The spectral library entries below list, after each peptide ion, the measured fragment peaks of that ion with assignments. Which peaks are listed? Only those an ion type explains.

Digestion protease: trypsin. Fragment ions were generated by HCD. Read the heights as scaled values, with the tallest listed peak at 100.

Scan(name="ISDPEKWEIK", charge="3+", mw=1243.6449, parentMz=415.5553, masses=np.array([102.0555,129.1024,130.0865,147.1129,173.1287,183.1129,201.1235,242.1860,260.1971,355.1969,371.2291,389.2396,465.2584,541.2764,575.3188,670.3186,703.4133,783.3999,832.4554,929.5087]), heights=np.array([6,100,55,79,74,10,49,10,62,22,12,11,65,15,33,39,42,22,31,42]), label=["imm(E)","y_1-H2O","y_1-NH3","y_1","a_2","b_2-H2O","b_2","y_2-H2O","y_2","PEK internal","y_3-H2O","y_3","y_7²⁺","PEKW internal","y_4","PEKWE internal","y_5","PEKWEI internal","y_6","y_7"])
Confidence in the match: 0.99

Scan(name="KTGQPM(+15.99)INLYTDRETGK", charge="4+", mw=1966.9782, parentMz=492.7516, masses=np.array([101.0715,129.1027,130.0866,136.0760,147.1132,159.0767,186.0878,187.1082,200.1400,204.1347,228.1348,245.0959,287.1356,287.1715,305.1820,353.1828,398.2039,403.7040,415.2306,472.2233,485.2365,512.2829,541.7769,590.3295,595.3196,598.7988,655.3418,659.3212,705.3546,788.3876,789.3813,806.4015,951.4562,952.4459,969.4658,1082.5465]), heights=np.array([17,74,21,70,28,14,8,80,46,19,42,27,13,9,11,31,53,5,100,10,20,15,10,16,15,14,5,23,16,15,10,57,10,5,56,16]), label=["imm(Q)","y_1-H2O","y_1-NH3","imm(Y)","y_1","TG internal","GQ internal","y_2-NH3","IN-CO internal","y_2","IN internal","PM(+15.99) internal","TGQ internal","b_3","y_3","y_6²⁺","b_4-NH3","y_7²⁺","b_4","PM(+15.99)IN internal","y_8²⁺","b_5","y_9²⁺","y_5","b_6-CH4SO","y_10²⁺","y_11²⁺","b_6","y_6","y_7-H2O","y_7-NH3","y_7","y_8-H2O","y_8-NH3","y_8","y_9"])
Confidence in the match: 0.99

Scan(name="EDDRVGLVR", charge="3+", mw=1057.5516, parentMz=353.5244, masses=np.array([102.0555,112.0873,143.1179,157.1083,158.0925,171.1129,175.1190,185.1651,213.1597,227.0663,249.6009,257.1607,270.1810,272.1355,274.1873,342.0932,350.2348,370.2452,387.1642,387.2713,399.2362,407.7482,426.2823,427.2655,428.2241,444.2928,465.2618,498.1941,543.3613,597.2633,654.2837]), heights=np.array([5,10,10,2,11,5,56,5,3,9,15,16,2,6,53,9,20,2,5,31,3,26,2,4,3,72,17,100,11,7,21]), label=["a_1","imm(R-NH3)","GL-CO internal","y_1-H2O","y_1-NH3","GL internal","y_1","LV-CO internal","LV internal","b_2-H2O","b_4-H2O²⁺","y_2-NH3","VGL internal","DR internal","y_2","b_3-H2O","y_6²⁺","y_3-NH3","DDR internal","y_3","y_7-NH3²⁺","y_7²⁺","y_4-H2O","y_4-NH3","DRVG internal","y_4","y_8²⁺","b_4-H2O","y_5","b_5-H2O","b_6-H2O"])
Confidence in the match: 0.99